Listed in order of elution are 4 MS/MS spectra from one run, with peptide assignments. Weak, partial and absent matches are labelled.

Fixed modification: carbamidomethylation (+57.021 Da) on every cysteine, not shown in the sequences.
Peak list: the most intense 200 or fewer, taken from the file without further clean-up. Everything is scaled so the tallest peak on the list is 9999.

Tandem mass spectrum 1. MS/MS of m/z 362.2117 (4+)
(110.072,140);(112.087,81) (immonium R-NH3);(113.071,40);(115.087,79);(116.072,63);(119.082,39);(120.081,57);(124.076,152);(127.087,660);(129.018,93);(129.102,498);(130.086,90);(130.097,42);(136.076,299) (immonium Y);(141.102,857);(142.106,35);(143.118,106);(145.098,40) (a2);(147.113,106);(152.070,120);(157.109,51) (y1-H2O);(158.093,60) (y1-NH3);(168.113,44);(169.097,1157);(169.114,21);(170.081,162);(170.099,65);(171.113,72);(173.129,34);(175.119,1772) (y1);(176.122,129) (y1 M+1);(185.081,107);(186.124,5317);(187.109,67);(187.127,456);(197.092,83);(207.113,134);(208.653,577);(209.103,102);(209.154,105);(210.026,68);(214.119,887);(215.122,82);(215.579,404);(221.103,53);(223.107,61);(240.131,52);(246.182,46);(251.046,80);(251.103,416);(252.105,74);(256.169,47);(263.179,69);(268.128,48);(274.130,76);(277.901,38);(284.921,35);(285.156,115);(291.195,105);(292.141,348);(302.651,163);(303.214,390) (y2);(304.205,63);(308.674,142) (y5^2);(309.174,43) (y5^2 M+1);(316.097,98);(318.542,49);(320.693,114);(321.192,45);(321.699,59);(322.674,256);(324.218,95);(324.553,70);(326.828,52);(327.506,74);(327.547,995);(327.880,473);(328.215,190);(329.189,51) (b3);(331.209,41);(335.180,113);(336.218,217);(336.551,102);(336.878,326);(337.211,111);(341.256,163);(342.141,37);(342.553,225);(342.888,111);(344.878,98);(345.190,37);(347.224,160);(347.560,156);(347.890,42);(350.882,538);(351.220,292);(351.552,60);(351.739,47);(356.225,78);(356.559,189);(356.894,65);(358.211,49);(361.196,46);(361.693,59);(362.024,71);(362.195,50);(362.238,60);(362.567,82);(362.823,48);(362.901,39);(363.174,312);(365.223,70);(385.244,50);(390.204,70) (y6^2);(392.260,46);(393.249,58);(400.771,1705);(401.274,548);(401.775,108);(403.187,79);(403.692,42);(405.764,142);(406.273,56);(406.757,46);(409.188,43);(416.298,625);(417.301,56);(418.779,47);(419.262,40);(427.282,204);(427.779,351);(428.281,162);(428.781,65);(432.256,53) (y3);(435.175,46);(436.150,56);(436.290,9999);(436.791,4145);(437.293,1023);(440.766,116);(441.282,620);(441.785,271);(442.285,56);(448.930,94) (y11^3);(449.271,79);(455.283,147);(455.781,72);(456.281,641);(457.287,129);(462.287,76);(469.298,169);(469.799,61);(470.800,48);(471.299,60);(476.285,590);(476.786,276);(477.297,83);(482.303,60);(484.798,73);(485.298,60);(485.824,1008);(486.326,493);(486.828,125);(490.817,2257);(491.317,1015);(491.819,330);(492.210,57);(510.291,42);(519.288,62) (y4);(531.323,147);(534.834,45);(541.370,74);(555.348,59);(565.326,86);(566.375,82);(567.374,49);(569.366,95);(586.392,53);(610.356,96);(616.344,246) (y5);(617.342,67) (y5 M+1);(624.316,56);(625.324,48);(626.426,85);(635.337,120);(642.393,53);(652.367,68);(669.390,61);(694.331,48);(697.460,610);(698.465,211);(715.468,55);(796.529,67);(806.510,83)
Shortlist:
1. TARPIKYPSEKR (30%)

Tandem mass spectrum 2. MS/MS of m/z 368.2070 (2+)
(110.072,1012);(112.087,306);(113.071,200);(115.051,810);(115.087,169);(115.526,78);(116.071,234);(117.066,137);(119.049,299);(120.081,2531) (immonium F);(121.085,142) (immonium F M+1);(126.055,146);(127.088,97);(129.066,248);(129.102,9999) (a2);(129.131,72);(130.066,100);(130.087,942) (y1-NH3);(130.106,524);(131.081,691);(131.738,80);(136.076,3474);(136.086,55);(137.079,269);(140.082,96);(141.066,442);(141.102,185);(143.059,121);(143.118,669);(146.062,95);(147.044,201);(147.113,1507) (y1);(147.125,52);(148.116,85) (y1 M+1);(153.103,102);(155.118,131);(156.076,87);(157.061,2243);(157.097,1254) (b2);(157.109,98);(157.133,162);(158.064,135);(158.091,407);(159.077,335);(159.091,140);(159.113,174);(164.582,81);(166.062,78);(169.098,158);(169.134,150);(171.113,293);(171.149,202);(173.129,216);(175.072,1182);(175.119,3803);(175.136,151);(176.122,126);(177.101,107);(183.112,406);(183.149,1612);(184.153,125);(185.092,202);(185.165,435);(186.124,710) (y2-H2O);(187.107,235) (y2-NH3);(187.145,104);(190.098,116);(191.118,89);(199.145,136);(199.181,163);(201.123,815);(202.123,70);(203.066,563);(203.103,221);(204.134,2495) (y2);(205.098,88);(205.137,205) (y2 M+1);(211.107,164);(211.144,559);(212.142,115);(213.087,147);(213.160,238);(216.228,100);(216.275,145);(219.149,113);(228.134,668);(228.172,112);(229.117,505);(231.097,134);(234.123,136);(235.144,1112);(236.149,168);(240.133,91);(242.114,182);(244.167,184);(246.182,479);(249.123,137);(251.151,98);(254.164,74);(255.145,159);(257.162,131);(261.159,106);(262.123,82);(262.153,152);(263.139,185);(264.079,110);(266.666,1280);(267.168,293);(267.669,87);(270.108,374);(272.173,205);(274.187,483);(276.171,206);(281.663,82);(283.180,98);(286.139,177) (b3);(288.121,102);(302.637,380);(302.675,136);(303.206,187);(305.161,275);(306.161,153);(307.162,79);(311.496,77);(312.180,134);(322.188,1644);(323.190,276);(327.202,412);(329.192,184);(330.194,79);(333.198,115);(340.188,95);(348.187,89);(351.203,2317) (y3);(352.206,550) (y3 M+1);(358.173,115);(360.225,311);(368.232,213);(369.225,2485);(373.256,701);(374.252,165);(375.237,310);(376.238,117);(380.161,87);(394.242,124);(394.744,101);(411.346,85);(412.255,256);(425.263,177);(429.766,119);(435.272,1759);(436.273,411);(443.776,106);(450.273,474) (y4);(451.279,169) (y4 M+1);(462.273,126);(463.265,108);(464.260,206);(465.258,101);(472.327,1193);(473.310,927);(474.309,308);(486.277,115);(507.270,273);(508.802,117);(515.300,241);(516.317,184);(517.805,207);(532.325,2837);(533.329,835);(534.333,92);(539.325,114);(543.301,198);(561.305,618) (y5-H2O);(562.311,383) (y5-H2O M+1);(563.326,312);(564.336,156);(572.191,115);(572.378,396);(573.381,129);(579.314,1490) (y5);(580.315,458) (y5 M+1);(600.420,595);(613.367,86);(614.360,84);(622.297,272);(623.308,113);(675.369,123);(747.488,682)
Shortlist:
1. GVEVFGK (80%)

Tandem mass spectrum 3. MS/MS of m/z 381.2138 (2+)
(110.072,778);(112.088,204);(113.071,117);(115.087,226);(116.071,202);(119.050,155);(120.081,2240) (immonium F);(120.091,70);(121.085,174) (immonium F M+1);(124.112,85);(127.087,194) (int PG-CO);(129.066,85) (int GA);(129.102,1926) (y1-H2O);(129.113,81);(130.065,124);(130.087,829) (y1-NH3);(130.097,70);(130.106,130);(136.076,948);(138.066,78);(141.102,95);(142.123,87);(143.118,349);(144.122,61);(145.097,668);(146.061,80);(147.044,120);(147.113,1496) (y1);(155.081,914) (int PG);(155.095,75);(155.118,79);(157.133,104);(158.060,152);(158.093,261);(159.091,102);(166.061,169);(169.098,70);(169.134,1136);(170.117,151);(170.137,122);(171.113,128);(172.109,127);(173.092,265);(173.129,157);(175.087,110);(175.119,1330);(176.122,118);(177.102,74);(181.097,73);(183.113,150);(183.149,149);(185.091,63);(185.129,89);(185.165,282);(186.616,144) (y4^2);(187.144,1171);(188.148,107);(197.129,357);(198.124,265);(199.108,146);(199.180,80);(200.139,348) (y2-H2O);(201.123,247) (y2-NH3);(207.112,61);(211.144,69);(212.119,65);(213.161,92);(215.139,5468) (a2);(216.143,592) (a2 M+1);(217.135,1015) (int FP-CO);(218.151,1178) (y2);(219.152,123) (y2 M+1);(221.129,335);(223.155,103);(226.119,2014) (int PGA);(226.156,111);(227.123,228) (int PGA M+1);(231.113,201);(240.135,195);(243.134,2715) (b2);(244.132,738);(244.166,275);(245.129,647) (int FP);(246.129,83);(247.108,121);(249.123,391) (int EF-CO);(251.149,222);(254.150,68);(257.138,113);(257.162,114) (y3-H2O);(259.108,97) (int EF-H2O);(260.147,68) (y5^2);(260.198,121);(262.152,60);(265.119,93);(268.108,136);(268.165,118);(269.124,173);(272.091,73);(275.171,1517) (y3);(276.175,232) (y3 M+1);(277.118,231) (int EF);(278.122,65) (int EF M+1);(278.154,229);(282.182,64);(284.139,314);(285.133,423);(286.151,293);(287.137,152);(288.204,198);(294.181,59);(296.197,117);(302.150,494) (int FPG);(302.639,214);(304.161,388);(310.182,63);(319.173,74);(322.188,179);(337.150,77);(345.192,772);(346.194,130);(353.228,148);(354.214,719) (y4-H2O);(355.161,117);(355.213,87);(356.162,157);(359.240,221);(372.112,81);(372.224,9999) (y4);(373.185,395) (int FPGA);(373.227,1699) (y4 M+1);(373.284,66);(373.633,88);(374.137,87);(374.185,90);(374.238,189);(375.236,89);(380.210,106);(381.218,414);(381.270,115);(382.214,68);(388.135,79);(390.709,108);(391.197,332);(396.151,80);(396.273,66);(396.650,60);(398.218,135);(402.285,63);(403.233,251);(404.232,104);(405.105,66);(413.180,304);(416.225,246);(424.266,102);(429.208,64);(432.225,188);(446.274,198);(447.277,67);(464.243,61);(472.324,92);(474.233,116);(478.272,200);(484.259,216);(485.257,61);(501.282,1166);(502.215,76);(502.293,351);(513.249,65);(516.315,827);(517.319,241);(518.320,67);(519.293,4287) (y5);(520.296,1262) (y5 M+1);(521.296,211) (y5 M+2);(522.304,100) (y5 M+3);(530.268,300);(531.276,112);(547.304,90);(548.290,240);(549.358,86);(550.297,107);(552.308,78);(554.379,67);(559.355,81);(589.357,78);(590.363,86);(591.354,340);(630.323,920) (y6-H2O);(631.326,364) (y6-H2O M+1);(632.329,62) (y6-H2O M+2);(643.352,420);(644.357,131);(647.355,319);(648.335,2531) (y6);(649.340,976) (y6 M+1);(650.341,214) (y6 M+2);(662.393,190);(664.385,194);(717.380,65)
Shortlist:
1. IEFPGAK (98%)
Modifications: none | Intensity explained: 62%

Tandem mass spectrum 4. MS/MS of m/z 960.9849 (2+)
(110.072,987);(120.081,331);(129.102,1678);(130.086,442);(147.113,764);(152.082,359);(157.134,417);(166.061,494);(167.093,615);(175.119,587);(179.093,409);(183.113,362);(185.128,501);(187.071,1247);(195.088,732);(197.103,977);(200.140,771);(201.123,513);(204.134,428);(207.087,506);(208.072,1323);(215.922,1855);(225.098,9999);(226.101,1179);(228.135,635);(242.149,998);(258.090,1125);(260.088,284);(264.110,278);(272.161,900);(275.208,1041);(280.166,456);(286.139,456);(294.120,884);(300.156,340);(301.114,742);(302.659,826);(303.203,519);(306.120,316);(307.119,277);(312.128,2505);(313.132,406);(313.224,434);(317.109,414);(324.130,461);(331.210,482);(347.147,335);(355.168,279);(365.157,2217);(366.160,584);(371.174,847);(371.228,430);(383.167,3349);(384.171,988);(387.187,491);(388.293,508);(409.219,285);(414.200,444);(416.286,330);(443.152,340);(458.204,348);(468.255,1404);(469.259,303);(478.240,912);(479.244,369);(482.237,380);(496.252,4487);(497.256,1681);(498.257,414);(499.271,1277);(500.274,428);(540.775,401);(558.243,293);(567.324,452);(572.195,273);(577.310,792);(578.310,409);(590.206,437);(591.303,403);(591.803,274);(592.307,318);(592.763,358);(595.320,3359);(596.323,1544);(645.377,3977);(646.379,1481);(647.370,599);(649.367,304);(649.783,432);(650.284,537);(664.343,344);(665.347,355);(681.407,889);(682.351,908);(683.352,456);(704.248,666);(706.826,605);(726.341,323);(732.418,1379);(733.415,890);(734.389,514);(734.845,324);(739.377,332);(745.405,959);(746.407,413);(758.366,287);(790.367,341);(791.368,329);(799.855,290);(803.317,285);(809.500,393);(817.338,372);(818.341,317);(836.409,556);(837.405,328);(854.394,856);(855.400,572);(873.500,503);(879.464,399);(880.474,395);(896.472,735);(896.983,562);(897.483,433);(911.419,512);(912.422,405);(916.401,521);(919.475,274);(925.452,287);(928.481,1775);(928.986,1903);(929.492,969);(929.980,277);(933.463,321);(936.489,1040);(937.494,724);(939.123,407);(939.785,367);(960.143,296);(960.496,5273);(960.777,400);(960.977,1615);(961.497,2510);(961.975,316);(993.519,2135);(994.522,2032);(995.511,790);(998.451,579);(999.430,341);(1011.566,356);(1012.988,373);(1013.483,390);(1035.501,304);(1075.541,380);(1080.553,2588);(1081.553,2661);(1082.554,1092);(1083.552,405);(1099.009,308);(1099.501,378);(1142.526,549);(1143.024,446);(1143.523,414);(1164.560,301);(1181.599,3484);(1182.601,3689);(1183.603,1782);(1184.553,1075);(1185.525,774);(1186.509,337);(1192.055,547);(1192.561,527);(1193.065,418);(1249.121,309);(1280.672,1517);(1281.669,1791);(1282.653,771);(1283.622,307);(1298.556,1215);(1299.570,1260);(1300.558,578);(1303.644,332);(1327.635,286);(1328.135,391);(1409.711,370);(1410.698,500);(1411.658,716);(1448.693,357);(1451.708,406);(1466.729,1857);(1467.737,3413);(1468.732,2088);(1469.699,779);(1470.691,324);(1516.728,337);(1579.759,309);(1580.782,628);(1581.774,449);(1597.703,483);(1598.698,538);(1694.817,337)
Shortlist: unidentified
A peptide near this m/z would explain some peaks: SHSAIVSGDGSGENIGEVTSGGFSPCLKK (3+), giving y1 at 147.11; b2 at 225.10; y2 at 275.21; b3 at 312.13; b4 at 383.17; y3 at 388.29; b5 at 496.25; b6 at 595.32; y5 at 645.38; b7 at 682.35; b8 at 739.38; b10 at 911.42; y9 at 993.52; b11 at 998.45; y10 at 1080.55; y11 at 1181.60; y12 at 1280.67; b14 at 1298.56; y13 at 1409.71; y14 at 1466.73; b17 at 1597.70

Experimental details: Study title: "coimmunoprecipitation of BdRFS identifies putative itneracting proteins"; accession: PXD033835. Source organism: Brachypodium distachyon. Sample details: material: leaf; health: healthy; extract: co-immunoprecipitation eluate, in-gel trypsin digest. Proteolytic enzyme: trypsin. For these measurements the instrument was Q Exactive HF and fragmentation was done by HCD.